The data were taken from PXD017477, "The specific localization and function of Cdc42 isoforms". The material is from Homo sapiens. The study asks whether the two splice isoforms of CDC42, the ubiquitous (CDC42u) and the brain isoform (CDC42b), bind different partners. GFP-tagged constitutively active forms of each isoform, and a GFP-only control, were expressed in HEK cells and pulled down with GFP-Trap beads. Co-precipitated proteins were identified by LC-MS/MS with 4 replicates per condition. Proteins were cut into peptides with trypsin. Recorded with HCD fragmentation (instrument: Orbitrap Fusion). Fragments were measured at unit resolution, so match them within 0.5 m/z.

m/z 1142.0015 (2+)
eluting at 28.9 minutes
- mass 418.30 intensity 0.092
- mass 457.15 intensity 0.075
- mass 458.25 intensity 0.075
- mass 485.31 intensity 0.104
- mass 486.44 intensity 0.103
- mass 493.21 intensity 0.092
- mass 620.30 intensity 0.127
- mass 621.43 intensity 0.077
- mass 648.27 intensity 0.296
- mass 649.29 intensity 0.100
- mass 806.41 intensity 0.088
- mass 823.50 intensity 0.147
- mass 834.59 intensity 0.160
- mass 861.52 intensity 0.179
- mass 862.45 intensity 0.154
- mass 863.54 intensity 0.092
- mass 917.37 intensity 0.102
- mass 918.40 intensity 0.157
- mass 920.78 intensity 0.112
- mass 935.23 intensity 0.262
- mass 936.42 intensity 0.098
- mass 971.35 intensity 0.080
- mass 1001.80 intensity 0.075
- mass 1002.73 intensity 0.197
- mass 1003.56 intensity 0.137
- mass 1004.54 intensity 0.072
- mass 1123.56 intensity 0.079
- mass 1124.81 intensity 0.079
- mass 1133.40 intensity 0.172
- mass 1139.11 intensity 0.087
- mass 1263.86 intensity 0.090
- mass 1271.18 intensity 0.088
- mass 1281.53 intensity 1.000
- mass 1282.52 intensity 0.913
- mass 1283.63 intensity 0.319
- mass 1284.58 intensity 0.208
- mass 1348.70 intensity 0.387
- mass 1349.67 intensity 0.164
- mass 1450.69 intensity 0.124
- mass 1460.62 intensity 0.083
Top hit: MSEHYWTPQSNVSNETSTGK 90%
Mods: none
Formula: C96H143N27O36S
Monoisotopic mass: 2281.9910 Da
Share of listed intensity explained: 36%
Bond coverage: 7 of 19
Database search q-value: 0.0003
Organism: Homo sapiens
Order not shown by the fragments: M1-H4, P8-Q9, S10-V12, S13-E15, T16-K20
Fragment ions: y13 1348.70, b5 648.27, b7 935.23, precursor-H2O^2 1133.40, y13 isotope 1349.67, b6 834.59, y8 823.50, a5 620.30, b4 485.31, b7-H2O 917.37, b5 isotope 649.29, b7 isotope 936.42, y5 493.21, a6 or y8-NH3 806.41, b12 1460.62, y11 1123.56, a4 457.15